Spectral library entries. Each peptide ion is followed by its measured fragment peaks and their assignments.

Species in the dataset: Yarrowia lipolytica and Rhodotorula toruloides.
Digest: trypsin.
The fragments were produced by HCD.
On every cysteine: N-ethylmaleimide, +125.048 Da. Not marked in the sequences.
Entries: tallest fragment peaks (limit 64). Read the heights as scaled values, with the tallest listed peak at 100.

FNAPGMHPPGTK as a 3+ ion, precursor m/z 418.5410
110.070 <18.8> [immonium H]
120.080 <100.0> [immonium F]
120.090 <2.6>
129.101 <10.1> [y1-H2O]
130.085 <8.1> [y1-NH3]
136.075 <4.5>
138.054 <3.3>
141.065 <3.5>
141.102 <3.0>
147.112 <12.0> [y1]
155.081 <5.6> [internal-PG]
157.096 <3.0>
158.091 <9.5> [internal-NA-CO]
175.086 <2.9>
175.118 <6.3>
178.323 <3.2>
186.087 <4.1> [internal-NA]
217.096 <15.9>
226.119 <2.9> [internal-APG]
233.164 <3.7>
234.122 <3.2> [a2]
234.167 <5.4>
238.118 <3.1>
245.091 <10.4> [b2-NH3]
250.147 <2.8> [y5 2+]
260.197 <2.6>
262.118 <21.5> [b2]
262.150 <3.1>
277.118 <2.5>
286.677 <2.8>
288.133 <5.5>
303.147 <2.6>
307.825 <2.8> [y9 3+]
318.677 <3.9> [y6 2+]
333.157 <2.9> [b3]
353.182 <2.8> [internal-PPGT]
371.190 <5.9>
374.678 <3.0>
386.237 <8.0>
395.186 <10.3>
402.235 <8.9> [y4]
412.707 <9.3> [y8 2+]
423.180 <10.4> [internal-PGMH]
452.228 <4.5> [y9-H2O 2+]
461.233 <69.7> [y9 2+]
481.277 <9.1> [y5-H2O]
487.746 <4.4> [y10-H2O 2+]
496.752 <17.7> [y10 2+]
499.287 <56.7> [y5]
501.748 <3.7>
520.227 <3.3>
545.260 <13.0>
553.770 <3.6> [y11 2+]
559.313 <2.9>
591.241 <3.4>
617.406 <3.5>
618.338 <3.1> [y6-H2O]
636.346 <9.0> [y6]
735.402 <4.9>
736.405 <10.2>
767.388 <3.6> [y7]
775.364 <2.6>
824.408 <17.8> [y8]
921.459 <15.2> [y9]
How sure: very high

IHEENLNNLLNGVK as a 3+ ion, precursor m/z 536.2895
110.071 <5.2> [immonium H]
129.102 <5.3> [y1-H2O]
130.086 <5.4> [y1-NH3]
147.113 <13.0> [y1]
159.092 <7.6>
166.061 <5.2>
200.139 <4.9> [internal-NL-CO]
228.134 <7.3> [internal-NL]
229.094 <4.2> [internal-NN]
234.123 <5.3>
246.182 <3.7> [y2]
251.150 <18.8> [b2]
271.140 <4.3> [internal-NGV]
285.156 <4.8> [internal-LNG]
303.203 <13.8> [y3]
312.143 <4.4> [b5 2+]
325.151 <3.4>
337.170 <3.8>
346.175 <12.8>
354.688 <6.4>
362.205 <5.2>
380.193 <9.3> [b3]
400.220 <8.3> [y4-NH3]
417.192 <3.6> [b7-NH3 2+]
417.246 <44.9> [y4]
425.708 <5.7> [b7 2+]
465.703 <5.9>
474.215 <14.0> [b8-NH3 2+]
482.728 <20.1> [b8 2+]
499.734 <10.4>
504.231 <3.4>
508.247 <9.6>
509.236 <10.0> [b4]
513.306 <3.8> [y5-NH3]
516.761 <4.5>
524.611 <3.4>
524.940 <12.5>
530.330 <100.0> [y5]
530.616 <9.5> [prec-NH3 3+]
530.757 <4.2> [b9-NH3 2+]
539.271 <8.3> [b9 2+]
556.276 <6.5>
564.787 <4.3>
595.285 <6.8> [a5]
605.272 <5.4> [b5-H2O]
606.254 <7.1> [b5-NH3]
623.279 <75.1> [b5]
643.415 <34.7> [y6]
653.398 <3.5>
708.367 <5.8> [a6]
719.335 <5.2> [b6-NH3]
736.362 <37.9> [b6]
740.429 <9.6> [y7-NH3]
757.457 <51.3> [y7]
837.446 <8.4>
850.405 <18.0> [b7]
851.392 <3.6>
854.473 <16.6> [y8-NH3]
871.499 <23.0> [y8]
882.468 <5.5>
930.396 <3.4>
947.420 <19.1> [b8-NH3]
964.447 <29.1> [b8]
1077.521 <3.9>
How sure: very high